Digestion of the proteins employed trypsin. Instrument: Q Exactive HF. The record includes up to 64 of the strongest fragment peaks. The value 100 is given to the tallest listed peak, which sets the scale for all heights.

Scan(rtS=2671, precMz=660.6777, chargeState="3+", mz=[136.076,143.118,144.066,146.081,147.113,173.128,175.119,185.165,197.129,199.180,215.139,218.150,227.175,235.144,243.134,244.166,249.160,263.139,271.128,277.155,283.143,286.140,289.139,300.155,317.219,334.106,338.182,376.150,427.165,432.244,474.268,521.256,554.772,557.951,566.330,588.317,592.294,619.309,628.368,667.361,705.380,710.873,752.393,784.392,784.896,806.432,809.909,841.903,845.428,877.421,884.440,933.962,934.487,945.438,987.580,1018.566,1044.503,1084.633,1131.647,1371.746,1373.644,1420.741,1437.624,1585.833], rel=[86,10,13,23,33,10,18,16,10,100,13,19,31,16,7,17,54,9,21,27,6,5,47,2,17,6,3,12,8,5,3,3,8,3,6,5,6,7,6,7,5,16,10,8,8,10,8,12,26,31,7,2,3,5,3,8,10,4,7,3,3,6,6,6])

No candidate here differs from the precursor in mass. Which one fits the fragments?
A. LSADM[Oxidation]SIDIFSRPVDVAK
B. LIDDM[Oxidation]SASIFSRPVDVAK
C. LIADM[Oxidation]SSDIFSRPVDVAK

C (LIADM[Oxidation]SSDIFSRPVDVAK). Matching b and y ions: 9 for A, 11 for B and 16 for C.

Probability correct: 0.99
Peak labels:
* 199.180 = a(2)
* 147.113 = y(1)
* 227.175 = b(2)
* 877.421 = y(16) 2+
* 845.428 = y(16)-CH4SO 2+
* 218.150 = y(2)
* 317.219 = y(3)
* 710.873 = y(13) 2+
* 841.903 = y(15) 2+
* 752.393 = y(14)-CH4SO 2+
* 784.896 = y(14) 2+ iso1
* 1018.566 = y(9)
* 809.909 = y(15)-CH4SO 2+
* 784.392 = y(14) 2+
* 667.361 = y(12) 2+
* 1131.647 = y(10)
* 628.368 = y(6)
* 1420.741 = y(13)
* 334.106 = int(ADM[Oxidation])
* 566.330 = y(10) 2+
* 286.140 = int(DVA)
* 432.244 = y(4)
* 933.962 = y(17) 2+
* 300.155 = int(IAD)